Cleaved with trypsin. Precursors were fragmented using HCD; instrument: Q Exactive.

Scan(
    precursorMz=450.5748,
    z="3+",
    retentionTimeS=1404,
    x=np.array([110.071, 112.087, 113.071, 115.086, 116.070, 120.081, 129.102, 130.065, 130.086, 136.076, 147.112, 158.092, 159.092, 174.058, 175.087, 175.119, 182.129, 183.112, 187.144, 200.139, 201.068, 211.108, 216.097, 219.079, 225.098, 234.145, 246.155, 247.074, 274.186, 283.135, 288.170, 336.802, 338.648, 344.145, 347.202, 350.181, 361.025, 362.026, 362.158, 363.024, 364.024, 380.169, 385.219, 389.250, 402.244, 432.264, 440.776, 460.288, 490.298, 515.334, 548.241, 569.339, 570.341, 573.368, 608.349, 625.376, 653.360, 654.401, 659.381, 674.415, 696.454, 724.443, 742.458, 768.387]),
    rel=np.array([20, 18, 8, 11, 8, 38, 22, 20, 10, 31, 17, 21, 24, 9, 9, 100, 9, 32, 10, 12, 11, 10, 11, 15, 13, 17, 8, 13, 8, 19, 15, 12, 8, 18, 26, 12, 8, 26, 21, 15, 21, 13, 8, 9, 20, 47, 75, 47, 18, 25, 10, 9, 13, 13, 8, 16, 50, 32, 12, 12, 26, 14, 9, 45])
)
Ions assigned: y1 at 175.119, y2 at 246.155, y3 at 347.202, y4 at 460.288, y5 at 573.368, y6 at 674.415, b2 at 225.098, b3 at 362.158, b4 at 548.241, b5^2 at 338.648, y1-NH3 at 158.092, b3-H2O at 344.145, b6-H2O^2 at 380.169, imm. H at 110.071, imm. R-NH3 at 112.087, imm. W at 159.092
Plausible peptides:
#1 SHHWQTLLTAR: 99%
Modified residues: none
Calculated monoisotopic mass: 1348.7000 Da
Precursor mass error: +1.9 ppm
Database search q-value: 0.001
Neutral mass: 1348.703 Da
Residues whose order the peaks leave open: S1-H2